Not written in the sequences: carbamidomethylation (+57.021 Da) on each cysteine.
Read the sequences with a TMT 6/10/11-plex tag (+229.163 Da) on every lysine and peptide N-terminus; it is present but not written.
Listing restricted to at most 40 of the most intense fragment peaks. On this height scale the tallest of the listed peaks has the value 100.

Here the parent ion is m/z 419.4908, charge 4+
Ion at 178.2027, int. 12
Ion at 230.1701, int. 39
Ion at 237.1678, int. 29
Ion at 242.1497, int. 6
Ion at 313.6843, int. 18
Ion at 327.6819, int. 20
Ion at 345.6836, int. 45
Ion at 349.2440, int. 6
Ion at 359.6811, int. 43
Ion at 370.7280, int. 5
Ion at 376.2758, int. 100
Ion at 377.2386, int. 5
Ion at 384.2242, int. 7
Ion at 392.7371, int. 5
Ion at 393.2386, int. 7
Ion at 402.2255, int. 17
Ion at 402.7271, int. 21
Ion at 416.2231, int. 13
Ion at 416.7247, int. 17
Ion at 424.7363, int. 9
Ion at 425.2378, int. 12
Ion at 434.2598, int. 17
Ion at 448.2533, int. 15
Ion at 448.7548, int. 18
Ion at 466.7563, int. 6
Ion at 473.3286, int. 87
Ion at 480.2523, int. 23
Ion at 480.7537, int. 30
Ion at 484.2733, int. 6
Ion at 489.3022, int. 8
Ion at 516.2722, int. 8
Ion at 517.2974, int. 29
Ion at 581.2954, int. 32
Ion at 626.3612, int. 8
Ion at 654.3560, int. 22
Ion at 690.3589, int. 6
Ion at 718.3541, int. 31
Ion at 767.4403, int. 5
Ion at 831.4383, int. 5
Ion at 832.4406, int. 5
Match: FGM(ox)HLQAATPK
Reliability: 0.99
Modifications: oxidation on M3 | Formula: C70[13C]8H125N17[15N]2O19S | Share of listed intensity explained: 64% | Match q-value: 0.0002 | Protein: Ornithine transcarbamylase, mitochondrial (Otc, P11725) | Protein positions: 211-221
Peak identities:
y1: 376.2758
y2: 473.3286
y2(2+): 237.1678
b1: 377.2386
b2: 434.2598
b3: 581.2954
b4: 718.3541
b4(2+): 359.6811
b5: 831.4383
b5(2+): 416.2231
b6(2+): 480.2523
b3-CH4SO: 517.2974
b4-CH4SO: 654.3560
b5-CH4SO: 767.4403
a1: 349.2440
a4: 690.3589
internal-LQ: 242.1497
internal-LQAA: 384.2242
intact tag: 230.1701
b5 isotope: 832.4406

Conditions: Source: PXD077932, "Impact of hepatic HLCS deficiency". The sample was taken from Mus musculus. Conditions of this sample: run type: fraction series; material: liver; genotype: Hlcs floxed; time: 24 h fasted; tmt mix: eGFP-injected control and iCre-injected Hlcs liver knockout; fraction: 11. Digestion enzyme: trypsin. Instrument = Orbitrap Fusion Lumos; fragmentation = HCD.